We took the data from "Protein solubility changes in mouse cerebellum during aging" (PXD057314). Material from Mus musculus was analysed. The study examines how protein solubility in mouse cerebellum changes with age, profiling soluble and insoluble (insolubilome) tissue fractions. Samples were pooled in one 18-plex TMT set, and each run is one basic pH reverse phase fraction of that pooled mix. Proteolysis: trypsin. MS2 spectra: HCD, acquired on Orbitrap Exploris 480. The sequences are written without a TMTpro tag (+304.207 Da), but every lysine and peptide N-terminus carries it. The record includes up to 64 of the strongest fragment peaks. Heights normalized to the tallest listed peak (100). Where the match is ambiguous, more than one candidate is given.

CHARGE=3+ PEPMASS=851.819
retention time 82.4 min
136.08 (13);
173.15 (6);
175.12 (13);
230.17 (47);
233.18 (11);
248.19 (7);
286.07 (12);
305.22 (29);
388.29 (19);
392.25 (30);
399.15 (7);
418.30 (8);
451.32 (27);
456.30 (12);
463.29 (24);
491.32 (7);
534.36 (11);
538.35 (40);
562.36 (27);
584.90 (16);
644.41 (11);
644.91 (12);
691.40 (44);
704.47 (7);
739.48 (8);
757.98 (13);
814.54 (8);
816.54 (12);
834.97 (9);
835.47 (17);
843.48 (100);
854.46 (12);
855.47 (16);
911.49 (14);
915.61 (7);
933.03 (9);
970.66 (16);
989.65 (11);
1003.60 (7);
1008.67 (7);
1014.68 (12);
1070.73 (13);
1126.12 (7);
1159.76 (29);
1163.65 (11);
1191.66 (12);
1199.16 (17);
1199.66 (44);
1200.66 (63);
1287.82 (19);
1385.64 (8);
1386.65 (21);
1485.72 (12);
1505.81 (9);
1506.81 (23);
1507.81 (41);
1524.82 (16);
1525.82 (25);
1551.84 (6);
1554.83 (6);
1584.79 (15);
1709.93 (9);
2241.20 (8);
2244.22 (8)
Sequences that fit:
1. SAVEYGTEEDVVKSK | firm
PTMs: only the fixed ones
Formula: C94[13C]21H188N20[15N]6O37
Calculated monoisotopic mass: 2552.4155 Da
Cleavages seen: 10 of 14
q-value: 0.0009
From protein: Neurobeachin (Nbea, Q9EPN1)
Protein positions: 2087-2101
Taxon: Mus musculus
Neutral mass: 2552.435 Da
Residues the ladder does not order: T7-D10
Annotation:
y1 +K: 451.32
y2 +S: 538.35
y3 +K: 970.66
y5^2 +VV: 584.90
b1 +S: 392.25
b2 +A: 463.29
b3 +V: 562.36
b4 +E: 691.40
b5 +Y: 854.46
b6 +G: 911.49
b10: 1385.64
a3: 534.36
imm Y: 136.08
tag ion: 305.22